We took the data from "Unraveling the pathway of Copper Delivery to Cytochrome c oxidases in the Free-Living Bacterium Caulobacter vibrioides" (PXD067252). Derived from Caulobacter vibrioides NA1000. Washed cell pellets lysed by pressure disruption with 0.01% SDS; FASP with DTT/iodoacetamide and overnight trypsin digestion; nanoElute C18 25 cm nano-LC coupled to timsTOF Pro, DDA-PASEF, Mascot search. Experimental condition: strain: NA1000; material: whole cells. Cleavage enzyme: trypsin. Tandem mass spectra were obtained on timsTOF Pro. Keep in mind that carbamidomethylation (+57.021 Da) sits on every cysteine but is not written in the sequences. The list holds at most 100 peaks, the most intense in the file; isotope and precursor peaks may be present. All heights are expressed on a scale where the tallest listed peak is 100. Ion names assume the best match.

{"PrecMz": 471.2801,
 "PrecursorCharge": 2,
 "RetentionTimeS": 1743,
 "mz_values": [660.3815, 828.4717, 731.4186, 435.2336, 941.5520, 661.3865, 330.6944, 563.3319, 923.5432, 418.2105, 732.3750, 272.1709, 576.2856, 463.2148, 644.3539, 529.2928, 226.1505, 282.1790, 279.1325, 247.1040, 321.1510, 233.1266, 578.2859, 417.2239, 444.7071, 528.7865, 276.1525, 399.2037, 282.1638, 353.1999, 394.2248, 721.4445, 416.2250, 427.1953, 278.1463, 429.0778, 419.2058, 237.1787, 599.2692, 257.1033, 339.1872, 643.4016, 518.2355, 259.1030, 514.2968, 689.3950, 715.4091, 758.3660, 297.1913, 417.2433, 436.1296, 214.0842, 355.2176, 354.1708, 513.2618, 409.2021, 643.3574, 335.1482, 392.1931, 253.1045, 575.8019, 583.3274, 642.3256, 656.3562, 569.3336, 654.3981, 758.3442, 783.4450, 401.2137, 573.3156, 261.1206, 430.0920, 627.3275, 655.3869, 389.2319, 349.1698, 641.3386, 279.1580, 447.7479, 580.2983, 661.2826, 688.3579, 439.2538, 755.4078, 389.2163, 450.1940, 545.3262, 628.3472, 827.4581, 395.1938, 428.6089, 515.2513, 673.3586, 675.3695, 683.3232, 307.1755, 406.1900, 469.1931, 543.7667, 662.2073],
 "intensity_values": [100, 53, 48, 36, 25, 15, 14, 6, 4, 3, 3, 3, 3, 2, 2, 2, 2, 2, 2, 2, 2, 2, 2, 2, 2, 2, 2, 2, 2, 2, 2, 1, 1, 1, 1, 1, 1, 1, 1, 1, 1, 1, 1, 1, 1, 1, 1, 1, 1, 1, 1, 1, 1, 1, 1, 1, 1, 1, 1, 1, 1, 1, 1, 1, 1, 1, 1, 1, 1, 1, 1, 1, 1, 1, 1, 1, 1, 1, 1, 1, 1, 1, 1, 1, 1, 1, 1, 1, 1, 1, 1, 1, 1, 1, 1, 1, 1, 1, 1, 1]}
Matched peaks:
- 435.2336: y3 +PYR
- 563.3319: y4 +K
- 660.3815: y5 +P
- 330.6944: y5^2
- 731.4186: y6 +A
- 828.4717: y7 +P
- 282.1790: b3 +LPA
- 417.2239: y3-H2O
- 418.2105: y3-NH3
- 643.3574: y5-NH3
- 941.5520: p
- 233.1266: int. PY-CO
- 261.1206: int. PY
- 297.1913: int. APK
- 389.2163: int. KPY
- 661.3865: y5+i
Sequence: LPAPKPYR [99%]
Modified residues: none; Calculated monoisotopic mass: 940.5494 Da; Matched intensity: 74%; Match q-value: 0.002; Source protein: NAD-specific glutamate dehydrogenase GdhZ (gdhZ, A0A0H3C571); Residues: 773-780; Species: Caulobacter vibrioides; Order not fixed by the main ion series: P6-R8